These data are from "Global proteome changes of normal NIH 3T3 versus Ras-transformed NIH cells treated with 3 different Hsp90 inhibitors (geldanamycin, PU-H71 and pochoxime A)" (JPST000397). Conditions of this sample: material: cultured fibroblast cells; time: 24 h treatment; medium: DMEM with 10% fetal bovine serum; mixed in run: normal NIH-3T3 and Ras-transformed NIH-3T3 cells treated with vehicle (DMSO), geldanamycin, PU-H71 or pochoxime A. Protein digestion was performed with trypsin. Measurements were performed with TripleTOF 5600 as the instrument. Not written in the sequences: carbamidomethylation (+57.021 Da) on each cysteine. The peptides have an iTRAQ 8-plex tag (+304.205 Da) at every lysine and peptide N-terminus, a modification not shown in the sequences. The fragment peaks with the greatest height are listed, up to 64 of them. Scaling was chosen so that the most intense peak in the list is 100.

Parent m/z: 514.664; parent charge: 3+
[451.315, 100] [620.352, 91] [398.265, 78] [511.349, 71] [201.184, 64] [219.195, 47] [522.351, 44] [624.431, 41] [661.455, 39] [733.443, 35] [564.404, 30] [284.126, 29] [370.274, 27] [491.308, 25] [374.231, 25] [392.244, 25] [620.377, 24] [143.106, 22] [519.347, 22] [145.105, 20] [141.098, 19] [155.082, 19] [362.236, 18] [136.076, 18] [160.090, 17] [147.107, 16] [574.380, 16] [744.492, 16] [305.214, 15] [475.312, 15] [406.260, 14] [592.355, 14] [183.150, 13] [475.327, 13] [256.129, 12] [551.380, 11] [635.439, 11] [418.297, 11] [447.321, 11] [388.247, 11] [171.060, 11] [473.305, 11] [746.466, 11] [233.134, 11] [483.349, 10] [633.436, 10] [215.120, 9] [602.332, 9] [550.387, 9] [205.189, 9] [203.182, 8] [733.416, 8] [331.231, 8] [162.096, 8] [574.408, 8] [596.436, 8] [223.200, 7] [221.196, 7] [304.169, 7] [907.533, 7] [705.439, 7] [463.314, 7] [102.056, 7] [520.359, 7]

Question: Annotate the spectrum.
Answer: y1 = 451.315, y2 = 522.351, b1 = 362.236, b2 = 475.312, b3 = 574.380, b5 = 744.492, a2 = 447.321, immonium Y = 136.076

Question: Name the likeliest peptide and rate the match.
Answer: GLVLGIYAK
Reliability: 0.98

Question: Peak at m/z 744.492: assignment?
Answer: The m/z 744.492 peak is b5, meaning the first 5 residues (GLVLG), charge 1+.